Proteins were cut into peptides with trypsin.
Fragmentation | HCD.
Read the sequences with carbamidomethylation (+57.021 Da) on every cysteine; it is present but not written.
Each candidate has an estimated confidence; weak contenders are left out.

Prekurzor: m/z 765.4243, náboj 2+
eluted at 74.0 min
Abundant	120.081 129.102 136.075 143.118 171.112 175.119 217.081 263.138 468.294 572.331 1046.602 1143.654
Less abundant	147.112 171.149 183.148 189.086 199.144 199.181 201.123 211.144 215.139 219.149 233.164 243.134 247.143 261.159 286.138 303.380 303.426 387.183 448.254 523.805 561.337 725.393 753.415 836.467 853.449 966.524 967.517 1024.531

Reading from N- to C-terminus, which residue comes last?
Lysine, written K.

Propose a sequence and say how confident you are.
GIDTPPIFQLGPFK [99%]

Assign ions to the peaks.
imm(F) 120.081
y1-18 129.102
a2 143.118
y1 147.112
b2 171.112
int(PI-28) 183.148
int(DT-28) 189.086
int(PI) 211.144
int(DT) 217.081
int(IF-28) 233.164
int(IF) 261.159
b3 286.138
b4 387.183
y4 448.254
y9^2 523.805
y5 561.337
y10^2 572.331
y7 836.467
y9 1046.602
y10 1143.654

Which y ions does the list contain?
y1, y4, y5, y7, y9 and y10.